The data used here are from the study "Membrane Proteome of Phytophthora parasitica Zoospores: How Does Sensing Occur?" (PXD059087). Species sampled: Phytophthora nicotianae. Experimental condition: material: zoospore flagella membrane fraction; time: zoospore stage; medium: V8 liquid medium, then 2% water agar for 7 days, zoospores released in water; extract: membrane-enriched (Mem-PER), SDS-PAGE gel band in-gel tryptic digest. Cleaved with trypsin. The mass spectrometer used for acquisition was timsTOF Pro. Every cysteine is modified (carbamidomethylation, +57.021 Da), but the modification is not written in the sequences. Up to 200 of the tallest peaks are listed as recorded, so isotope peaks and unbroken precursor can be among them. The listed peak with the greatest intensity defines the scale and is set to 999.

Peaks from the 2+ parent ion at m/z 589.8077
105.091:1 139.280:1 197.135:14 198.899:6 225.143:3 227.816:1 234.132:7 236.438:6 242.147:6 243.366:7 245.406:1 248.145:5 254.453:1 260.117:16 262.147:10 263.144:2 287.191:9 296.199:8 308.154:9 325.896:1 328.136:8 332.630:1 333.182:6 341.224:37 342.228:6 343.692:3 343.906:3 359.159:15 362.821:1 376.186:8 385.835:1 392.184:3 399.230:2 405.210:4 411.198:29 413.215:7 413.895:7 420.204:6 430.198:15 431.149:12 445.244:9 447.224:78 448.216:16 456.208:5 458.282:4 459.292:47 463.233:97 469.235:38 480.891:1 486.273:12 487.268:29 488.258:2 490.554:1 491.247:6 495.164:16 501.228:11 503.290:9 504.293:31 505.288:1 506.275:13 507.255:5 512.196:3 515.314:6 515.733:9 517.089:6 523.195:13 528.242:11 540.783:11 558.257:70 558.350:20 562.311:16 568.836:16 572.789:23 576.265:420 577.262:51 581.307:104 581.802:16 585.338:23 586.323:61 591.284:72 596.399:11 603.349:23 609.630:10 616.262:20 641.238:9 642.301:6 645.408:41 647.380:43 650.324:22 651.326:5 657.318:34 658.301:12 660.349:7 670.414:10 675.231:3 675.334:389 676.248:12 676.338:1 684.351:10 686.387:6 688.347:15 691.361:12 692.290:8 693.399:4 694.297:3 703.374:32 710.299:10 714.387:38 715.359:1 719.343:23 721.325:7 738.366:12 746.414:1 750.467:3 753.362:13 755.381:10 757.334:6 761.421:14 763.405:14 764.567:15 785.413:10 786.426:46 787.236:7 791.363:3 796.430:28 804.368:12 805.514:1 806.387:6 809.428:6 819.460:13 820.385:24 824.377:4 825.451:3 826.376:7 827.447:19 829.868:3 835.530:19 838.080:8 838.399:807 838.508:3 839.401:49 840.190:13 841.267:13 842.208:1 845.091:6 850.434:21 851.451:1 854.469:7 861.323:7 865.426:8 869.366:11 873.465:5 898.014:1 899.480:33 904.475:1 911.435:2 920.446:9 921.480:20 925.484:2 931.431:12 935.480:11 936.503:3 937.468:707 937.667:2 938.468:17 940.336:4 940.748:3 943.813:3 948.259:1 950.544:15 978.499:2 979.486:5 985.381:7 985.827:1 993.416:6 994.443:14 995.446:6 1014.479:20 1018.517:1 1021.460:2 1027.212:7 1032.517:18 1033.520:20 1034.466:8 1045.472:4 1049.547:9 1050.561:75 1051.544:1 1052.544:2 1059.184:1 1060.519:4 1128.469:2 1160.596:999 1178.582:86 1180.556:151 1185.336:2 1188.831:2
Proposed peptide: QLVYVEANDK (confident)
Explained intensity: 54%; Bonds covered: 8 of 9; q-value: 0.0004; Observed mass: 1177.601 Da
Assignments:
y7 838.399
y8 937.468
y5 576.265
y6 675.334
p-NH3++ 581.307
y4 447.224
y9 1050.561
y5-H2O 558.257
b5-NH3 586.323
y7 13C 839.401
y8++ 469.235
b6-H2O 714.387
b3 341.224
y6-H2O 657.318
b8-H2O 899.480
b4 504.293
y7-NH3++ 411.198
y7-H2O 820.385
b5 603.349
b5-H2O 585.338
b9-H2O 1014.479
y9-NH3 1033.520
b9 1032.517
y8 13C 938.468
y4-NH3 430.198
y3-NH3 359.159
y6-NH3 658.301
b4-H2O 486.273
b7-H2O 785.413
y8-NH3 920.446
y3 376.186
b2 242.147
b3 13C 342.228
internal YVE 392.184
y6 13C 676.338
b6-NH3 715.359